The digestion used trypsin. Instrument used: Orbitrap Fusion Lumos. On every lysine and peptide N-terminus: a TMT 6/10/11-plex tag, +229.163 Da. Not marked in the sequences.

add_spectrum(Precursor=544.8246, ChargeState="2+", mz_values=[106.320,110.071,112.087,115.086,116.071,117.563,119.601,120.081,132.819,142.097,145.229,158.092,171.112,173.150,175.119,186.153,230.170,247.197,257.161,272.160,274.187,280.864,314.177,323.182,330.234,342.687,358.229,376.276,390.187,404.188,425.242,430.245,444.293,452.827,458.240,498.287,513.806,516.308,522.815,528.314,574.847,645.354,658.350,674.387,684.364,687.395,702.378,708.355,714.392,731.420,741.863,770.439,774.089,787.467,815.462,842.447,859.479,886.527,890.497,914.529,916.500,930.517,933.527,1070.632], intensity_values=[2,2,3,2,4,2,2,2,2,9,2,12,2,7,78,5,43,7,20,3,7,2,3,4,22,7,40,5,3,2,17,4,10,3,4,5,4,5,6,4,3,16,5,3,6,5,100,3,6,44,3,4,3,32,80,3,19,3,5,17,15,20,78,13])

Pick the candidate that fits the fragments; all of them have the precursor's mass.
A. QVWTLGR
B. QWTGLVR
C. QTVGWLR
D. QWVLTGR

B (QWTGLVR).

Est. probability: 95%
Peak identities: 175.119: y1; 274.187: y2; 444.293: y4; 731.420: y6; 358.229: b1; 645.354: b3; 702.378: b4; 815.462: b5; 914.529: b6; 158.092: y1-17; 257.161: y2-17; 528.314: y5-17; 714.392: y6-17; 684.364: b4-18; 330.234: a1; 516.308: a2; 787.467: a5; 171.112: internal GL; 272.160: internal TGL; 458.240: internal WTGL; 112.087: imm. R-17; 230.170: intact tag